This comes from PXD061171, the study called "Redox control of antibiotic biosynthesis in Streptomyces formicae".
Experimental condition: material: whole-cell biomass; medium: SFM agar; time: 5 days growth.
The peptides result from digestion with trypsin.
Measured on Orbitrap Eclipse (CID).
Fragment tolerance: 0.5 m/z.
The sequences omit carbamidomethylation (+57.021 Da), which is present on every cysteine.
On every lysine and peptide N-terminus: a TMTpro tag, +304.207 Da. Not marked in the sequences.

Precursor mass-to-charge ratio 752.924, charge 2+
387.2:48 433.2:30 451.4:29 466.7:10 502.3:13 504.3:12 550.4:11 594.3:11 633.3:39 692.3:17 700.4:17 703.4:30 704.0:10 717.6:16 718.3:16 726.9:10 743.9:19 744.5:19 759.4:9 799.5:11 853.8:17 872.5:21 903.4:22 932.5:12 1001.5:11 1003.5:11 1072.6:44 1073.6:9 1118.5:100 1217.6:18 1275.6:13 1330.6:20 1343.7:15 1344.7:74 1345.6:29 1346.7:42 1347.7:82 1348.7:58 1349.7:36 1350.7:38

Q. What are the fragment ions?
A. 387.2: y3 +VLR, 502.3: y4 +D, 759.4: y6 +WA, 872.5: y7 +I, 1001.5: y8 +E, 1072.6: y9 +A, 433.2: b1 +Q, 504.3: b2 +A, 633.3: b3 +E, 932.5: b5 +IW, 1003.5: b6 +A, 1118.5: b7 +D, 1217.6: b8 +V, 1330.6: b9 +L, 743.9: parent-H2O++, 1073.6: y9 iso1

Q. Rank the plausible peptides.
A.
1. QAEIWADVLR | 0.99

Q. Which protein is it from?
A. SUKH-3 domain containing protein (KY5_3322, A0A291Q966), residues 42 to 51.

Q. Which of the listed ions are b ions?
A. b1, b2, b3, b5, b6, b7, b8 and b9.